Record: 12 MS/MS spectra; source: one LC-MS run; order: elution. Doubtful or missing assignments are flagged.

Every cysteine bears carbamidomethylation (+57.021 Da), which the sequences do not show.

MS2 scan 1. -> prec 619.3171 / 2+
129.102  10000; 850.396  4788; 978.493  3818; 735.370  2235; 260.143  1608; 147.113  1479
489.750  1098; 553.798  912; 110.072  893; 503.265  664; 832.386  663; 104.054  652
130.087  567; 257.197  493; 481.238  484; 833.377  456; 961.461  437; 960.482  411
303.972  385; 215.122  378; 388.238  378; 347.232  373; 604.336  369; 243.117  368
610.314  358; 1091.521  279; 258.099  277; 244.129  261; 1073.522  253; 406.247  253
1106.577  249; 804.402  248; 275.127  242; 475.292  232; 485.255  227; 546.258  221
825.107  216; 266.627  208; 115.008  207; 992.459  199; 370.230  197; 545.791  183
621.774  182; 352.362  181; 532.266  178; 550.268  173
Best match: MKKN[Deamidated]MEQTVK
Chance of being right: 0.99
Mods: deamidation on N4
Molecular formula: C51H92N14O17S2
Monoisotopic mass: 1236.6206 Da
Identified fragments: 104.054 -> Imm-M, 129.102 -> y1-H2O, 130.087 -> y1-NH3, 147.113 -> y1, 243.117 -> b2-NH3, 244.129 -> internal-KN[Deamidated], 257.197 -> internal-KK, 260.143 -> b2, 347.232 -> y3, 370.230 -> b3-H2O, 388.238 -> b3, 475.292 -> y4, 481.238 -> y8-NH3^2, 485.255 -> b4-H2O, 489.750 -> y8^2, 503.265 -> b4, 553.798 -> y9^2, 604.336 -> y5, 610.314 -> prec-H2O^2, 735.370 -> y6, 832.386 -> y7-H2O, 833.377 -> y7-NH3, 850.396 -> y7, 960.482 -> y8-H2O, 961.461 -> y8-NH3, 978.493 -> y8, 992.459 -> b8, 1073.522 -> b9-H2O, 1091.521 -> b9, 1106.577 -> y9

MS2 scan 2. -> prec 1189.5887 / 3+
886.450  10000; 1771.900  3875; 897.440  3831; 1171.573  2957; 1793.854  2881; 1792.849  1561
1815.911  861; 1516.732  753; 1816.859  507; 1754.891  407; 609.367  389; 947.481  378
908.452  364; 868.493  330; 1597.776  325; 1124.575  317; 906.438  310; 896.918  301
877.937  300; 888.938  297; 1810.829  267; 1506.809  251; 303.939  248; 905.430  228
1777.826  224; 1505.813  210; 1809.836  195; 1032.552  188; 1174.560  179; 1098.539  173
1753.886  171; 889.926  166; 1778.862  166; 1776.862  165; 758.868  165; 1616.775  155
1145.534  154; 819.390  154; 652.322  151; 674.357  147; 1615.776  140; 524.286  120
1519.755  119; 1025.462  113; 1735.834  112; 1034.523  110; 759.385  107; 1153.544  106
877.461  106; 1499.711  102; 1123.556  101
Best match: unassigned

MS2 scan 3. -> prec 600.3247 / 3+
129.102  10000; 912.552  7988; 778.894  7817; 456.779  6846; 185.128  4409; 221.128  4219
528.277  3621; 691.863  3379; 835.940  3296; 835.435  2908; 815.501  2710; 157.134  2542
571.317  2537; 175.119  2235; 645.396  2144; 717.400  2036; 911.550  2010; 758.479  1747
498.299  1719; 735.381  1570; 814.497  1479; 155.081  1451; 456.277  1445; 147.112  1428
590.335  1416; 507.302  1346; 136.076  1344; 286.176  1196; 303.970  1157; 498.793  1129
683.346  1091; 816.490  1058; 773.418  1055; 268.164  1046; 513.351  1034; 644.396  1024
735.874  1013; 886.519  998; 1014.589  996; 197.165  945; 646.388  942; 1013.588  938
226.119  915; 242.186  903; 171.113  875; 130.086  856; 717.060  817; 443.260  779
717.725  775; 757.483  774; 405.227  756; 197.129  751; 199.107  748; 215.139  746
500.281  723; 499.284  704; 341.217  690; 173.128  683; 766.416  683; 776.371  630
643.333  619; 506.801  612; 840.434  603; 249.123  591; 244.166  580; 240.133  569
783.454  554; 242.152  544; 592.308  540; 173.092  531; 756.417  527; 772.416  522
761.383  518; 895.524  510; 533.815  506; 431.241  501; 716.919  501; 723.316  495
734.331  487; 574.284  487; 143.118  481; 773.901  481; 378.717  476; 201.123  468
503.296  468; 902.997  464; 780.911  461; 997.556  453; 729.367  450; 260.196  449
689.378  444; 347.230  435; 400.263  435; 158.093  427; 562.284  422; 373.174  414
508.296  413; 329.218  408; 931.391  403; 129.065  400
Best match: KLSSPPQAEAIRDMVR at M+1
Chance of being right: 0.90
Mods: none
Molecular formula: C76H132N24O24S
Monoisotopic mass: 1796.9567 Da
Protein's organism: Mus musculus
Identified fragments: 158.093 -> y1-NH3, 175.119 -> y1, 242.186 -> b2, 329.218 -> b3, 405.227 -> y3, 643.333 -> y11^2, 683.346 -> y12-NH3^2, 691.863 -> y12^2, 735.381 -> y13^2, 772.416 -> y6-NH3, 773.418 -> y6-NH3 isotope, 778.894 -> y14^2, 835.435 -> y15^2, 835.940 -> y15^2 isotope

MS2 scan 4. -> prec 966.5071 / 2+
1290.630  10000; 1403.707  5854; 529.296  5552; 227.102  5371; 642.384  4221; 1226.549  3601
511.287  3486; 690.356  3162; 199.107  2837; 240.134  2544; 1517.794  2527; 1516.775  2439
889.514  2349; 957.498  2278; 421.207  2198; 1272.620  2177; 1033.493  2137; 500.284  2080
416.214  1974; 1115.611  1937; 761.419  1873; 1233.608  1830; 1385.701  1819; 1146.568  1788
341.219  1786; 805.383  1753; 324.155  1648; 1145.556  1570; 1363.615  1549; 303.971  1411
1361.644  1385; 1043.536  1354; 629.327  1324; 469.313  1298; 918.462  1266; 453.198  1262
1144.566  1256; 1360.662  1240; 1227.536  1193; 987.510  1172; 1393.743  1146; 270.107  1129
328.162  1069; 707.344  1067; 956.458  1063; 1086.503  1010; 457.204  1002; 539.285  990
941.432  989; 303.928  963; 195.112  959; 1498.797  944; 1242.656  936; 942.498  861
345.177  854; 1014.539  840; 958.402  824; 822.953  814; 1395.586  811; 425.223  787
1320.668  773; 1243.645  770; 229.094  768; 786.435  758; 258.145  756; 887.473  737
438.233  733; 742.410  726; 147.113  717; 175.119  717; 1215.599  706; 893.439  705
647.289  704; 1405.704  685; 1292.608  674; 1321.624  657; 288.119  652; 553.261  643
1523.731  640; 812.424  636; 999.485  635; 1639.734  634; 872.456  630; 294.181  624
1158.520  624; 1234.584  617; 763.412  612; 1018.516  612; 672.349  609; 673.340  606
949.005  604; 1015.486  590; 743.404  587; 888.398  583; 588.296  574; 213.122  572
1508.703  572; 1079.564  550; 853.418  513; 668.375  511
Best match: none found

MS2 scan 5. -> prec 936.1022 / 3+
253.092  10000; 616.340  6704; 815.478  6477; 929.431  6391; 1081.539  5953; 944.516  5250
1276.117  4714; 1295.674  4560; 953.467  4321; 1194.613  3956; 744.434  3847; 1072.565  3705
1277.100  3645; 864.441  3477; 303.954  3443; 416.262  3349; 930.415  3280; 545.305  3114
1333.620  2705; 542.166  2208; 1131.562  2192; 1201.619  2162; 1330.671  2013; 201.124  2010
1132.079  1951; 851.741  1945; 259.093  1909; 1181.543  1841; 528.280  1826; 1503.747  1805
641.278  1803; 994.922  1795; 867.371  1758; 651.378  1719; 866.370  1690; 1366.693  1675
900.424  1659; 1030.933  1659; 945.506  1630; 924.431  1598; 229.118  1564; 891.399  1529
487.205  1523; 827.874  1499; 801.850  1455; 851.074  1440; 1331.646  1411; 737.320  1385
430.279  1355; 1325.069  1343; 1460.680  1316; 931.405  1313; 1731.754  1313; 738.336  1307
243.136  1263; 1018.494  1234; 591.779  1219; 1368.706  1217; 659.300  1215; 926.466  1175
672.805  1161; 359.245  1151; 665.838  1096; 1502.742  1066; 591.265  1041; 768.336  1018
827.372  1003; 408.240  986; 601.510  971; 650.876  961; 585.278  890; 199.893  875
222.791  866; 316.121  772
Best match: unassigned

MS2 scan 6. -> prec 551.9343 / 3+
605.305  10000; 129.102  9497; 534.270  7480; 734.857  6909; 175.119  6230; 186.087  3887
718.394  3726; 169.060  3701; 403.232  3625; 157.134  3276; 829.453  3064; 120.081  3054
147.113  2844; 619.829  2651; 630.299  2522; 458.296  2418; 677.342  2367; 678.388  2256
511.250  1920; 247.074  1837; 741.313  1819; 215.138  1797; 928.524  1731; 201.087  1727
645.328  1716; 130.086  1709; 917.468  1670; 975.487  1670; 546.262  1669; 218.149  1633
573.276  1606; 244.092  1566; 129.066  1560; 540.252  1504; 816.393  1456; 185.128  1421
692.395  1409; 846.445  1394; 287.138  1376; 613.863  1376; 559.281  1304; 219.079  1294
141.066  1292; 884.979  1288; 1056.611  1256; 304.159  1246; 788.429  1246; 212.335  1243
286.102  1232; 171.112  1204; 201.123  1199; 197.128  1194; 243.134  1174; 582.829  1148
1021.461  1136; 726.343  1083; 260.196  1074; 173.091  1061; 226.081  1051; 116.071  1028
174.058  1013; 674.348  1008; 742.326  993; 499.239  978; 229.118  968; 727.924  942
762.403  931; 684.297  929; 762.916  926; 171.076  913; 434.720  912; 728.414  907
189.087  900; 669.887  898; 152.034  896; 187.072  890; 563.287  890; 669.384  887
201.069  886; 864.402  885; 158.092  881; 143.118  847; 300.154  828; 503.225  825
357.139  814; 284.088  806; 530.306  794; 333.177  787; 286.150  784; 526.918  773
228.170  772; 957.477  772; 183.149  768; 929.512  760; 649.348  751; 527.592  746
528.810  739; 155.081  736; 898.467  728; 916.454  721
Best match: GQDDLKEQLAMVER, carrying a sodium ion in place of a proton (+21.982 Da) at an undetermined site
Chance of being right: 0.90
Protein's organism: Mus musculus
Identified fragments: 158.092 -> a2, 169.060 -> b2-NH3, 175.119 -> y1, 186.087 -> b2, 284.088 -> b3-NH3, 286.150 -> y2-H2O, 287.138 -> y2-NH3, 304.159 -> y2, 403.232 -> y3, 499.239 -> y8^2, 534.270 -> y4, 546.262 -> prec-NH3^3, 563.287 -> y9^2, 605.305 -> y5, 619.829 -> y10^2, 677.342 -> y11^2, 718.394 -> y6, 726.343 -> y12-NH3^2, 734.857 -> y12^2, 846.445 -> y7

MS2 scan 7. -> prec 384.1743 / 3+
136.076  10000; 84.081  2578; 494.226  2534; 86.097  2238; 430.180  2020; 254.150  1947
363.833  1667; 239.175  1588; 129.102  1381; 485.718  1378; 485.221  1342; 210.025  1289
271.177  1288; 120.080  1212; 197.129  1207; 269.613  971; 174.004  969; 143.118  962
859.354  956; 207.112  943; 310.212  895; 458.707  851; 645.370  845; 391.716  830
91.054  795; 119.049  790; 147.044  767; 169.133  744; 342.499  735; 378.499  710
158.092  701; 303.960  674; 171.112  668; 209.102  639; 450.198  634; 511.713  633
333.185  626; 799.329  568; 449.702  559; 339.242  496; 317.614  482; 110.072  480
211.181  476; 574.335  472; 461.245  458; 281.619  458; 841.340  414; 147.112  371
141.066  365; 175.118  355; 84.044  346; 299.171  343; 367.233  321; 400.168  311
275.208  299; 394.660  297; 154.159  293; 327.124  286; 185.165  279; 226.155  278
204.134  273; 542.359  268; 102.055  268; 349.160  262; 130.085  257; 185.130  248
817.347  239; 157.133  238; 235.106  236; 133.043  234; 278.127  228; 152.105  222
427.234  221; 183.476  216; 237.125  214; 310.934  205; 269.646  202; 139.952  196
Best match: YAVFDLAEGK + a calcium ion in place of two protons (+37.947 Da) (site open)
Chance of being right: 0.90
Protein's organism: Mus musculus
Identified fragments: 84.081 -> Imm-K-NH3, 86.097 -> Imm-L/I, 120.080 -> Imm-F, 129.102 -> y1-H2O, 130.085 -> y1-NH3, 136.076 -> Imm-Y, 143.118 -> internal-AV-CO, 147.112 -> y1, 157.133 -> internal-LA-CO, 171.112 -> internal-AV, 185.130 -> internal-LA, 204.134 -> y2, 207.112 -> a2, 235.106 -> b2, 269.613 -> y5-NH3^2, 278.127 -> y5^2, 327.124 -> y6-NH3^2, 378.499 -> prec-NH3^3, 400.168 -> y7-H2O^2, 449.702 -> y8-H2O^2, 450.198 -> y8-NH3^2, 458.707 -> y8^2, 485.221 -> y9-H2O^2, 485.718 -> y9-H2O^2 isotope, 494.226 -> y9^2, 799.329 -> y7-H2O

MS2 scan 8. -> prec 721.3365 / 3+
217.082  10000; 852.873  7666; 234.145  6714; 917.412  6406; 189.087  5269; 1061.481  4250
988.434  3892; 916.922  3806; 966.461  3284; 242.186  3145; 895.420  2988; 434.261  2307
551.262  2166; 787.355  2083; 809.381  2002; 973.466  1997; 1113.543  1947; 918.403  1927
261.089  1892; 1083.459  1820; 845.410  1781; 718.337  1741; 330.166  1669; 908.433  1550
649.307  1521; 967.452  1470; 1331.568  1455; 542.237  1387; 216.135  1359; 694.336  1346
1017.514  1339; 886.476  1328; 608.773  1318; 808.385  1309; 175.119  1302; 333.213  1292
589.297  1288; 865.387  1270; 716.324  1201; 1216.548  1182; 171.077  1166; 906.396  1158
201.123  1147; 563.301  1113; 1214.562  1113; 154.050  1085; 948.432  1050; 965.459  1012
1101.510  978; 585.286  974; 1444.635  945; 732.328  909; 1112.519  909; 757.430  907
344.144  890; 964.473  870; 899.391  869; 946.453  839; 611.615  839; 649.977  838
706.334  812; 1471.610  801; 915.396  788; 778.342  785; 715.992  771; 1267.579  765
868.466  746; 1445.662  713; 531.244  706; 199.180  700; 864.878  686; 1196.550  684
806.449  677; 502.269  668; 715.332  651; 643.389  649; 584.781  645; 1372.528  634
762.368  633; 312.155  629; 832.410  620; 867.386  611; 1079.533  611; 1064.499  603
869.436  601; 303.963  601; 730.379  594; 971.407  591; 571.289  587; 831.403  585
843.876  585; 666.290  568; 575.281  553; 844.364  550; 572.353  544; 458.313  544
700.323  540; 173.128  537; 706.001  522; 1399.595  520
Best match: SELKMEIDDLASNMETVSK + a sodium ion in place of a proton (+21.982 Da) (site open)
Chance of being right: 0.90
Protein's organism: Mus musculus
Identified fragments: 173.128 -> internal-TV-CO, 189.087 -> a2, 201.123 -> internal-TV, 216.135 -> y2-H2O, 217.082 -> b2, 234.145 -> y2, 242.186 -> internal-LK, 261.089 -> internal-ME, 312.155 -> b3-H2O, 330.166 -> b3, 333.213 -> y3, 434.261 -> y4, 502.269 -> internal-ELKM, 542.237 -> b9^2, 563.301 -> y5, 571.289 -> b5-H2O, 589.297 -> b5, 608.773 -> y11^2, 611.615 -> y16^3, 649.307 -> y17^3, 666.290 -> y12^2, 694.336 -> y6, 700.323 -> b6-H2O, 715.332 -> prec-H2O^3, 718.337 -> b6, 778.342 -> y14-H2O^2, 787.355 -> y14^2, 808.385 -> y7, 843.876 -> y15-H2O^2, 844.364 -> y15-NH3^2, 852.873 -> y15^2, 864.878 -> b15^2, 865.387 -> b15^2 isotope, 895.420 -> y8, 906.396 -> b16-H2O^2, 915.396 -> b16^2, 916.922 -> y16^2, 946.453 -> b8, 948.432 -> y9-H2O, 964.473 -> y17-H2O^2, 966.461 -> y9, 973.466 -> y17^2, 1079.533 -> y10, 1083.459 -> b9, 1196.550 -> b10, 1216.548 -> y11, 1267.579 -> b11, 1331.568 -> y12, 1444.635 -> y13

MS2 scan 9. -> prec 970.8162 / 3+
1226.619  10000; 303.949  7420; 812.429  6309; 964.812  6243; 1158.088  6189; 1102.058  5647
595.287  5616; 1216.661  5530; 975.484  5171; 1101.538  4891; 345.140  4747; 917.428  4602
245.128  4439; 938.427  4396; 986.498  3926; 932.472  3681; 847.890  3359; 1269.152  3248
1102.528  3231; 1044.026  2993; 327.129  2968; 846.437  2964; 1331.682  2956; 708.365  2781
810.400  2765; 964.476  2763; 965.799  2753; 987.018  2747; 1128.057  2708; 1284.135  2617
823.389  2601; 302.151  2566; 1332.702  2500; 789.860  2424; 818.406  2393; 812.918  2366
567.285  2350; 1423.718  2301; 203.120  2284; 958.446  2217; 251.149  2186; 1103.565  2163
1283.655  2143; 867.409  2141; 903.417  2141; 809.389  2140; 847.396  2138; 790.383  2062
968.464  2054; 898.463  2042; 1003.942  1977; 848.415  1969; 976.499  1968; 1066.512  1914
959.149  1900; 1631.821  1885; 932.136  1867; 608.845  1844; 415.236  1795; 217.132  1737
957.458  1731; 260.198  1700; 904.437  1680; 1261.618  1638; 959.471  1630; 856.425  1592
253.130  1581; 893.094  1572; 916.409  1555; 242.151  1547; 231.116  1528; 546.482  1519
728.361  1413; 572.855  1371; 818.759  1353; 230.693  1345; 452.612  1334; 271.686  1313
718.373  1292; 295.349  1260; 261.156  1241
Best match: DTQLHLDDALRGQDDLKEQLAMVER at M+1
Chance of being right: 0.35
Next best: DTQLHLDDALRGQ[Deamidated]DDLKEQLAMVER, 0.05
Identified fragments under the best match: 302.151 -> internal-AMV, 327.129 -> b3-H2O, 345.140 -> b3, 415.236 -> internal-LAMV, 567.285 -> a5, 595.287 -> b5, 608.845 -> y10^2, 708.365 -> b6, 823.389 -> b7, 846.437 -> y7, 847.396 -> b15^2, 847.890 -> b15^2 isotope, 898.463 -> y23^3, 932.136 -> y24^3, 932.472 -> y24^3 isotope, 938.427 -> b8, 959.471 -> b17-NH3^2, 964.476 -> prec-H2O^3, 964.812 -> prec-NH3^3, 975.484 -> y8, 986.498 -> y17^2, 1044.026 -> y18^2, 1101.538 -> y19^2, 1158.088 -> y20^2, 1216.661 -> y10, 1226.619 -> y21^2, 1261.618 -> b11-NH3, 1331.682 -> y11, 1631.821 -> y14

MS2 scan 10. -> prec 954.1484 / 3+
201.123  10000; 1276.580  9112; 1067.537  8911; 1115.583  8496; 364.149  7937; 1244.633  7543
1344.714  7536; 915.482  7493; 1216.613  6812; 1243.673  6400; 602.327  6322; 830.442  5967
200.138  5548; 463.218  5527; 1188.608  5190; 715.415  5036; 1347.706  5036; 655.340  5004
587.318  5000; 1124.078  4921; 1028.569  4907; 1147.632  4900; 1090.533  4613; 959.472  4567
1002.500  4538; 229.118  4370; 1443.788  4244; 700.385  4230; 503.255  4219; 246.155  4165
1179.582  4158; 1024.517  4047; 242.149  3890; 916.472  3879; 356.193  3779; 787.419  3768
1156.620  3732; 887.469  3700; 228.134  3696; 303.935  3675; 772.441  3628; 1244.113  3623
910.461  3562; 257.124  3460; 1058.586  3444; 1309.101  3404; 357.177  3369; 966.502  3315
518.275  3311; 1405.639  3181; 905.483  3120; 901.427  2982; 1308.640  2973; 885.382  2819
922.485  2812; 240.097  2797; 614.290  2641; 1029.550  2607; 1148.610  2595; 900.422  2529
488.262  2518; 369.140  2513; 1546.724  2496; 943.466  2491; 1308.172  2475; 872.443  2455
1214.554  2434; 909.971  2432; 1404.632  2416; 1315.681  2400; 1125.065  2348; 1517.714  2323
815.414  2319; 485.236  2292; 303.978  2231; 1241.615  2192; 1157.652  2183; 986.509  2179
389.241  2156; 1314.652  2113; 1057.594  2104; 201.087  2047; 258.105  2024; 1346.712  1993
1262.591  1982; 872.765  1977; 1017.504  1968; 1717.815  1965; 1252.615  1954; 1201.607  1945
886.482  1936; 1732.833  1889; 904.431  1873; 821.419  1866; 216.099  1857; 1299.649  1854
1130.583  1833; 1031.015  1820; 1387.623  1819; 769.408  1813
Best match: N[Deamidated]LQQEISDLTEQIAEGGKHIHELEK
Chance of being right: 0.45
Next best: NLQ[Deamidated]QEISDLTEQIAEGGKHIHELEK, 0.35; NLQQ[Deamidated]EISDLTEQIAEGGKHIHELEK, 0.15
Identified fragments under the best match: 201.123 -> a2, 229.118 -> b2, 357.177 -> b3, 389.241 -> y3, 485.236 -> b4, 518.275 -> y4, 614.290 -> b5, 655.340 -> y5, 887.469 -> y7-H2O, 905.483 -> y7, 909.971 -> y16^2, 966.502 -> y17^2, 1067.537 -> y19^2, 1115.583 -> y20-NH3^2, 1124.078 -> y20^2, 1130.583 -> y10-NH3, 1147.632 -> y10, 1179.582 -> y21-H2O^2, 1188.608 -> y21^2, 1244.113 -> y22-NH3^2, 1252.615 -> y22^2, 1308.172 -> y23-NH3^2, 1347.706 -> y12, 1443.788 -> y13-NH3

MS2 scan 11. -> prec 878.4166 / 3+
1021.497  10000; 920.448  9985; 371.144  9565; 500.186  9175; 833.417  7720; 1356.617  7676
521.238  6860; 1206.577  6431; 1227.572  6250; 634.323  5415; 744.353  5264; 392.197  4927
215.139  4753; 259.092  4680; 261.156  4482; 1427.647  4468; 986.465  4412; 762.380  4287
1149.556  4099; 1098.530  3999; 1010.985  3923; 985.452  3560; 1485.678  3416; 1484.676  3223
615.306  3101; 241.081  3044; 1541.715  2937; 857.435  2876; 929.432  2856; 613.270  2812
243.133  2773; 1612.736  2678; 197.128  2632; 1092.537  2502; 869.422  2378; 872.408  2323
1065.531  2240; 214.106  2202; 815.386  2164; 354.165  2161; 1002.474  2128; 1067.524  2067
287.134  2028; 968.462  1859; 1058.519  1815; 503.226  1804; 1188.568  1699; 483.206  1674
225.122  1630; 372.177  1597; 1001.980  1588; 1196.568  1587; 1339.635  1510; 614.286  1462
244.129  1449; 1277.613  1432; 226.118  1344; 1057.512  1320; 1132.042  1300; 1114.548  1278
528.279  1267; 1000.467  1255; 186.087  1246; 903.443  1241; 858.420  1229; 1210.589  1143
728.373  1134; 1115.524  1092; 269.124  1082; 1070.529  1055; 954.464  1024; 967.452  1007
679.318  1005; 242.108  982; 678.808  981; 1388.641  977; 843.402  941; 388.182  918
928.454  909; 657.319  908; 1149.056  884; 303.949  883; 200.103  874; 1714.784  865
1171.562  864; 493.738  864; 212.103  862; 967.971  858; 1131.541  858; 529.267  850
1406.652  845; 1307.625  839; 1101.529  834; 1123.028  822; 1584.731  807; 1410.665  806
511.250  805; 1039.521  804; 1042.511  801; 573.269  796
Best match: unidentified

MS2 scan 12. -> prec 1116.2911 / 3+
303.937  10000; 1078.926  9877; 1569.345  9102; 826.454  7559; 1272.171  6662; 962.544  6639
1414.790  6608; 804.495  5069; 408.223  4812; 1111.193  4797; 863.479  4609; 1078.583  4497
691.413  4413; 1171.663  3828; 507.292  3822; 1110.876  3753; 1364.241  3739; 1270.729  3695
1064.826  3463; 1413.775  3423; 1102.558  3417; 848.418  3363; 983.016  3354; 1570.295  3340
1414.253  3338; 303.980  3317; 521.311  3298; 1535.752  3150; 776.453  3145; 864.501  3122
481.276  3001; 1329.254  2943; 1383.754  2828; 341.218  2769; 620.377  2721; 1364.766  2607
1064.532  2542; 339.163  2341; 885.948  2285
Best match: LPPNVVAIPDVVQAATGADILVFVVPHQFIGK and a sodium ion in place of a proton (+21.982 Da), position not fixed by the fragments
Chance of being right: 0.40
Identified fragments: 408.223 -> internal-PPNV, 481.276 -> internal-PNVVA, 507.292 -> internal-PPNVV, 521.311 -> b5, 620.377 -> b6, 691.413 -> b7, 804.495 -> b8, 826.454 -> y7, 1171.663 -> y10, 1270.729 -> y11, 1272.171 -> y24^2, 1364.241 -> y26^2, 1364.766 -> b13, 1413.775 -> y27^2

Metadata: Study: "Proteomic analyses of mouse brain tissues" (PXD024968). The analysed material came from Mus musculus. Tissue proteins run briefly into an SDS-PAGE gel, single band excised, trypsin digested; label-free shotgun LC-MS/MS on a Q Exactive HF; Mascot search against mouse SwissProt. Peptides were generated by digestion with trypsin. Instrument: Q Exactive HF; fragmentation: HCD.